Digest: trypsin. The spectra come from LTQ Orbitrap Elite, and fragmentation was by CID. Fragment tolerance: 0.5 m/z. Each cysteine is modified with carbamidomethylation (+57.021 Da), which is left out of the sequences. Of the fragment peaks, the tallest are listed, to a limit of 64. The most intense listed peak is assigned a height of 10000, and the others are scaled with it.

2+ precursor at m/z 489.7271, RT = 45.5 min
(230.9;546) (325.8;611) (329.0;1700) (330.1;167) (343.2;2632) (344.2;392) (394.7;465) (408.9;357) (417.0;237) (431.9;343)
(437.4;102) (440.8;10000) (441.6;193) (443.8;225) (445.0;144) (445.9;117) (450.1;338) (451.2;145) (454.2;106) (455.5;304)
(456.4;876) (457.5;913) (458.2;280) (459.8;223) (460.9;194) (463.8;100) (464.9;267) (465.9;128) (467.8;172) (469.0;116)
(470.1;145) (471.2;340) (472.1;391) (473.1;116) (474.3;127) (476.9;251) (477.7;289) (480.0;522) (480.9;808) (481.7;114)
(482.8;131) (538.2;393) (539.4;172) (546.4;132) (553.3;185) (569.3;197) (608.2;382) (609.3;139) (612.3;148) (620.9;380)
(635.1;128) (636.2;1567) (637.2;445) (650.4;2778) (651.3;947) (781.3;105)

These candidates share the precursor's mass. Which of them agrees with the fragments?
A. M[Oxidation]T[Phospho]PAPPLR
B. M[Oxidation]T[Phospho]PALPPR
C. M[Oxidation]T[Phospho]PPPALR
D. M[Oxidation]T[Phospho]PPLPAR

Answer: D

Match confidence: secure, 99%
Fragment assignments: b2-H3PO4 = 230.9, y6^2 = 325.8, b2 = 329.0, y3 = 343.2, prec-H3PO4^2 = 440.8, y4 = 456.4, prec-H2O^2 = 480.9, b5-H3PO4 = 538.2, b5-H3PO4 13C = 539.4, a5 = 608.2, b5 = 636.2, b5 13C = 637.2, y6 = 650.4, y6 13C = 651.3